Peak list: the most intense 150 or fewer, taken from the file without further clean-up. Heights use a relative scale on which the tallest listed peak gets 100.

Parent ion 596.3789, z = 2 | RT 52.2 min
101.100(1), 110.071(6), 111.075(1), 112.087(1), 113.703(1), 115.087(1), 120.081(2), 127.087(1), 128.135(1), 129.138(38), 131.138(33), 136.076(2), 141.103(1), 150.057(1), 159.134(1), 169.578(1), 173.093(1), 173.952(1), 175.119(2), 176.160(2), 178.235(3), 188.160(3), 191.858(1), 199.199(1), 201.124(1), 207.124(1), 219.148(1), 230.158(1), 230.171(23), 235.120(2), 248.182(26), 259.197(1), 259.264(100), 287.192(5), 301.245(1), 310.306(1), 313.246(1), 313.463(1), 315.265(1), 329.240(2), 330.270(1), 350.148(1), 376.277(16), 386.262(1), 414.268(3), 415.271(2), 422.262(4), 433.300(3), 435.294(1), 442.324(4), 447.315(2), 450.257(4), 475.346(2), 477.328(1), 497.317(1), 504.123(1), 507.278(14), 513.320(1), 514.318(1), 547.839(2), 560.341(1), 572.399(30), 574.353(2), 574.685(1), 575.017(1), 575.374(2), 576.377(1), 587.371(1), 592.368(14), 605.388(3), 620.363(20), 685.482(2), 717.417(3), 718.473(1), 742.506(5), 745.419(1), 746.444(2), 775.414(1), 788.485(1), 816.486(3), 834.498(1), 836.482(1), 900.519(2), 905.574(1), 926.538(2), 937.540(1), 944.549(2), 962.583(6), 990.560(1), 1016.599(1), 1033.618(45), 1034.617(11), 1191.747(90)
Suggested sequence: (+229.16)-GYGLPVK(+229.16)
Confidence in the match: high, 99%
Elemental formula: C51[13C]8H96N10[15N]2O13
Monoisotopic mass: 1190.7429 Da
Precursor error: +0.3 ppm
Explained intensity: 53%
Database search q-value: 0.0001
Source protein: Putative ring-cleaving dioxygenase MhqA (mhqA, O34689)
Taxon: Bacillus subtilis
Measured neutral mass: 1190.743 Da
Residues the ladder does not order: none
Fragment matches: [(128.135, "tag reporter"), (129.138, "tag reporter"), (131.138, "tag reporter"), (136.076, "Imm-Y"), (230.171, "cleaved tag"), (259.197, "a(1)"), (287.192, "b(1)"), (376.277, "y(1)"), (422.262, "a(2)"), (450.257, "b(2)"), (475.346, "y(2)"), (507.278, "b(3)"), (572.399, "y(3)"), (587.371, "precursor-H2O 2+"), (592.368, "a(4)"), (620.363, "b(4)"), (685.482, "y(4)"), (717.417, "b(5)"), (742.506, "y(5)"), (788.485, "a(6)"), (816.486, "b(6)"), (905.574, "y(6)"), (1191.747, "precursor")]

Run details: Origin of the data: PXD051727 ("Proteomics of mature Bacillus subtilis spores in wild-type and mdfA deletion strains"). The sample was obtained from Bacillus subtilis PY79. Conditions of this sample: strain: PY79; material: mature spores; extract: high pH reversed-phase peptide fraction; fraction: 6. The protein sample was treated with trypsin for digestion. Measured on Orbitrap Fusion.